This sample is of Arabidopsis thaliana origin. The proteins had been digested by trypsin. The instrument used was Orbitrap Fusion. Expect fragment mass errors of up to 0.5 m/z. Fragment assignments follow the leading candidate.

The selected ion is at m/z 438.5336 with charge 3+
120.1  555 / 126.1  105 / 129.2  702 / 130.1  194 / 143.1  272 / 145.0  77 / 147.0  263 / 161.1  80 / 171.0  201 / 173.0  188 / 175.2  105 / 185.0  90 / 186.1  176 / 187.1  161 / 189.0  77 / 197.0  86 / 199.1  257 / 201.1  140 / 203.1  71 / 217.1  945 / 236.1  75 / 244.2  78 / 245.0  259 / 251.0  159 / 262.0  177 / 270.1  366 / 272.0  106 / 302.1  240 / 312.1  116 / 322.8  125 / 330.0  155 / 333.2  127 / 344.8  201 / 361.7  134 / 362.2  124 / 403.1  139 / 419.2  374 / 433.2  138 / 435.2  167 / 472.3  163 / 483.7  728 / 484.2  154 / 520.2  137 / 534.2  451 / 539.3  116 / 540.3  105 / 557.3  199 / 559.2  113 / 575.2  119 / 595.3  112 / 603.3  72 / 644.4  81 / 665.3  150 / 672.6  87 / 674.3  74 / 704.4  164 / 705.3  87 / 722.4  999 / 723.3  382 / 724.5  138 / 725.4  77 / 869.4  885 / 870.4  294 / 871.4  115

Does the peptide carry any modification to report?
The answer is no.

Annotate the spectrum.
y1 (147.0); y4 (419.2); y5 (534.2); y6 (665.3); y6²⁺ (333.2); y7 (722.4); y7²⁺ (361.7); y8 (869.4); y8²⁺ (435.2); y9²⁺ (483.7); b2 (217.1); b10²⁺ (520.2); y1-H2O (129.2); b2-H2O (199.1); a2 (189.0); b11-H2O²⁺ or b5-NH3 (575.2); imm. F (120.1); y7 isotope (723.3); y8 isotope (870.4)

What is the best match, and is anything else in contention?
ESMPFGMDSGKK
Estimated probability: 99%

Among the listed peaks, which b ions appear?
b2 and b10.

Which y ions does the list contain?
y1, y4, y5, y6, y7, y8 and y9.

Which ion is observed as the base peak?
m/z 722.4 is due to y7, that is, the last 7 residues (GMDSGKK), charge 1+.